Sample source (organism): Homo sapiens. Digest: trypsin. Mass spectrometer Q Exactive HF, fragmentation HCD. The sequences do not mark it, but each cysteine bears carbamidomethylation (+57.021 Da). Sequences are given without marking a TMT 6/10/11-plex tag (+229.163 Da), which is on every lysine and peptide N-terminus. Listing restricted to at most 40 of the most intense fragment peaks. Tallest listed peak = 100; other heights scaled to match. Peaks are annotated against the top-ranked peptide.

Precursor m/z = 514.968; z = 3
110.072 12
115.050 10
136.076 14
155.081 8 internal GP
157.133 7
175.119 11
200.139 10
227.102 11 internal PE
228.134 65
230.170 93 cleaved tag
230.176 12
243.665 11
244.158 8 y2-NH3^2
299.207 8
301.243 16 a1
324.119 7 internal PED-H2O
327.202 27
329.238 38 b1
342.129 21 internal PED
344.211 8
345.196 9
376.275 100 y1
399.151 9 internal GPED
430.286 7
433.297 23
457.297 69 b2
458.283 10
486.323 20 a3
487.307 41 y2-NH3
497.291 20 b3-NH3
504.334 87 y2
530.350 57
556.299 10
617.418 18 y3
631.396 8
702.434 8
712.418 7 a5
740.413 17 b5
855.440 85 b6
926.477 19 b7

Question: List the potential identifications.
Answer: VQGPEDALQK
Confidence: 0.99

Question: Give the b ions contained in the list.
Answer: b1, b2, b5, b6 and b7.

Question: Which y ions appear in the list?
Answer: y1, y2 and y3.

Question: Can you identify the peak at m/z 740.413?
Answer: Peak m/z 740.413 -> b5: the first 5 residues (VQGPE), charge 1+.